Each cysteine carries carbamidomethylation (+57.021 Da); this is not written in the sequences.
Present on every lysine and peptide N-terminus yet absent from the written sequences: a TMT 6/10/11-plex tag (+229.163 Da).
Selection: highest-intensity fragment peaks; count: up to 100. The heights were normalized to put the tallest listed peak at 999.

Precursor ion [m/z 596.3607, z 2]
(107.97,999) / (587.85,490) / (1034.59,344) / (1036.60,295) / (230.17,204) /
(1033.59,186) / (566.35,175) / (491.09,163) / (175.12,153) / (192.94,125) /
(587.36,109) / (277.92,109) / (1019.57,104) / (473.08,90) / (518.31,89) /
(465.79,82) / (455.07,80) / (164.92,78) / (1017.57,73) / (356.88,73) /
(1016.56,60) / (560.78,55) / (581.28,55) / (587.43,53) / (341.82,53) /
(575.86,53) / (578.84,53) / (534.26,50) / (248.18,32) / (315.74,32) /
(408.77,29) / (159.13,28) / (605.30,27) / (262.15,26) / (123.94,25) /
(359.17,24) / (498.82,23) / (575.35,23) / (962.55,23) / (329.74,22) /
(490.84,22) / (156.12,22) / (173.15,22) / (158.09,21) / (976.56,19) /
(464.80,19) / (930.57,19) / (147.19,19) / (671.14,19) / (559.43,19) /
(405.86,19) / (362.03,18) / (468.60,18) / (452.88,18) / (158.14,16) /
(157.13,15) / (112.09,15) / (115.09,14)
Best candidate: KASANSR
Assignment confidence: 0.95
Molecular formula: C44[13C]8H92N14[15N]2O15; Precursor error: -5.8 ppm; Cleavages seen: 5 of 6; From protein: SWI/SNF complex subunit SMARCC1 (Smarcc1, P97496); Residues: 316-322; Neutral mass: 1190.707 Da; Residues the ladder does not order: S3-A4
Matched peaks:
- precursor-NH3^2, 587.85
- intact tag, 230.17
- y1, 175.12
- precursor-H2O^2, 587.36
- b5^2, 465.79
- b1, 587.43
- y5, 534.26
- b4^2, 408.77
- y6, 605.30
- y2, 262.15
- y3-NH3, 359.17
- y1-NH3, 158.09
- b5, 930.57
- a1, 559.43
- imm. R-NH3, 112.09

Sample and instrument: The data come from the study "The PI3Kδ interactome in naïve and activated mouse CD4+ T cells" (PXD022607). This one is from Mus musculus. Sample details: material: CD4+ T cell blasts; extract: streptavidin affinity purification; mixed: p110δ-AviTag vs control pull-down, unstimulated vs TCR-stimulated. The peptides result from digestion with trypsin. Acquisition: HCD on Q Exactive Plus.